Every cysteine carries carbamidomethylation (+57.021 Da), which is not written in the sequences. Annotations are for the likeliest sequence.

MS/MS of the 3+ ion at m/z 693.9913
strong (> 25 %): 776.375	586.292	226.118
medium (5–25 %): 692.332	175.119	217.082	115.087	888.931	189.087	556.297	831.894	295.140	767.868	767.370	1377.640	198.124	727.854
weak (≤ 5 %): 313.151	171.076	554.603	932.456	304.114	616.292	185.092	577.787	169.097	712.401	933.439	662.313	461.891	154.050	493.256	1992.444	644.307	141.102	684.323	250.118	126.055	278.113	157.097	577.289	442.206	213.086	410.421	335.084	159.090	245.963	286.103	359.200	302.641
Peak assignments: 175.12 (y1), 556.30 (y4), 712.40 (y5), 493.26 (y8²⁺), 586.29 (y9²⁺), 692.33 (y11²⁺), 727.85 (y12²⁺), 776.38 (y13²⁺), 888.93 (y15²⁺), 932.46 (y16²⁺), 217.08 (b2), 304.11 (b3), 577.29 (y9-H2O²⁺), 767.37 (y13-H2O²⁺), 767.87 (y13-NH3²⁺), 831.89 (y14-NH3²⁺), 286.10 (b3-H2O), 189.09 (a2), 141.10 (int PA-CO), 157.10 (int SP-CO), 169.10 (int PA), 185.09 (int SP), 198.12 (int PQ-CO), 213.09 (int PD), 226.12 (int PQ), 295.14 (int SPQ-H2O), 313.15 (int SPQ), 159.09 (W immonium)
Candidate peptides:
#1 SESPQPAPDWGSQ[Deamidated]RPFHR (99%)
Modified residues: deamidation on Q13 | Formula: C91H130N28O29 | Calculated mass: 2078.9559 Da | Error: -1.8 ppm | Explained intensity: 85% | Backbone bonds with an ion: 10 of 17 | Protein match: HCLS1-associated protein X-1 (HAX1, O00165)

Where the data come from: The sample material stems from Homo sapiens. Proteolysis: trypsin. MS2 fragmentation method: HCD.